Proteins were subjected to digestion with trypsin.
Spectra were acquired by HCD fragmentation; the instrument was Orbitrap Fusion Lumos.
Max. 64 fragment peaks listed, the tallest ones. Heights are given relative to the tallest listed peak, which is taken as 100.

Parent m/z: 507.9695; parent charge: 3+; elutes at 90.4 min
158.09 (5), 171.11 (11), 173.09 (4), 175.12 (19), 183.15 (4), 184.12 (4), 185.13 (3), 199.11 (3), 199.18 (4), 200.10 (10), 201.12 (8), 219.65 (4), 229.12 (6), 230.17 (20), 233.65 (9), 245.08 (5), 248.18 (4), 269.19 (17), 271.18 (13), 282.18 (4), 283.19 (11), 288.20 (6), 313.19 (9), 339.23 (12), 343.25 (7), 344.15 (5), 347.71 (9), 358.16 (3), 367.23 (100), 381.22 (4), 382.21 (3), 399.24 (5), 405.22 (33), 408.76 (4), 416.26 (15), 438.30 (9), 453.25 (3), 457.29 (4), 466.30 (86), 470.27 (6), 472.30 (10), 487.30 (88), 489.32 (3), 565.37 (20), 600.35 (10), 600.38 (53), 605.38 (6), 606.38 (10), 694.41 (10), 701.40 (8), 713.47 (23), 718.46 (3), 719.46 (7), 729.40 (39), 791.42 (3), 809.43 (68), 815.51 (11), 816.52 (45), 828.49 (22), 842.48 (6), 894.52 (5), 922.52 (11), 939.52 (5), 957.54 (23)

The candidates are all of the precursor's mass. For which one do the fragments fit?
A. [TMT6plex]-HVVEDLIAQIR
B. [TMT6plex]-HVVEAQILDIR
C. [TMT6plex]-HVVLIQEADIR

[TMT6plex]-HVVEDLIAQIR, option A.

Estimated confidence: 99%
Ion assignments: [(158.09, "y1-NH3"), (175.12, "y1"), (184.12, "b1++"), (185.13, "IA internal"), (200.10, "AQ internal"), (201.12, "VE-CO internal"), (229.12, "VE internal"), (230.17, "whole tag"), (233.65, "b2++"), (245.08, "ED internal"), (271.18, "y2-NH3"), (283.19, "b3++"), (288.20, "y2"), (313.19, "IAQ internal"), (339.23, "a1"), (344.15, "VED internal"), (347.71, "b4++"), (358.16, "EDL internal"), (367.23, "b1"), (399.24, "y3-NH3"), (405.22, "b5++"), (416.26, "y3"), (438.30, "a2"), (466.30, "b2"), (470.27, "y4-NH3"), (487.30, "y4"), (565.37, "b3"), (600.38, "y5"), (694.41, "b4"), (713.47, "y6"), (791.42, "b5-H2O"), (809.43, "b5"), (828.49, "y7"), (894.52, "a6"), (922.52, "b6"), (939.52, "y8-H2O"), (957.54, "y8")]